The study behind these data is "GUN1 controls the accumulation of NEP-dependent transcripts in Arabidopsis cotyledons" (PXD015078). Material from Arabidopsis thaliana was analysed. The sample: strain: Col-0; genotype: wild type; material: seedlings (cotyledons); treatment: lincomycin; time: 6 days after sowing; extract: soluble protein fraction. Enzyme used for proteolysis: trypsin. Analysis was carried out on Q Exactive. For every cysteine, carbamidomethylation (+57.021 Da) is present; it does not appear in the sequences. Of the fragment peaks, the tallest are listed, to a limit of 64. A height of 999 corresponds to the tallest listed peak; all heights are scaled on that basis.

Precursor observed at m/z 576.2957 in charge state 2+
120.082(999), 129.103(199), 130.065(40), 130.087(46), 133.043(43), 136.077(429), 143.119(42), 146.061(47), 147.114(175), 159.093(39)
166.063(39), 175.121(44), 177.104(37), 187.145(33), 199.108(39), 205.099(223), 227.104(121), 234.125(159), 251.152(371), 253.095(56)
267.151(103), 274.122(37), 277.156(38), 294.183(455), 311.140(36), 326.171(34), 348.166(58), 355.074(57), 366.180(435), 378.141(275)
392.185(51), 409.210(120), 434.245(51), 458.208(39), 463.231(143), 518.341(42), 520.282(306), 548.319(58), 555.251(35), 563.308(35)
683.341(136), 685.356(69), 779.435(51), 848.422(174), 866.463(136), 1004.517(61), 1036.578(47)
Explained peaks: 120.082 is Imm-F, 129.103 is y1-H2O, 130.087 is y1-NH3, 136.077 is Imm-Y, 147.114 is y1, 177.104 is a2, 205.099 is b2, 277.156 is y2-NH3, 294.183 is y2, 392.185 is y3-NH3, 409.210 is y3, 555.251 is YYID internal, 685.356 is y5, 848.422 is y6, 1004.517 is y8
Interpretation: FGVYYIDFK, 99%
Modifications: none | Formula: C59H78N10O14 | Explained intensity: 50% | Measured neutral mass: 1150.577 Da | Order not fixed by the main ion series: Y5-I6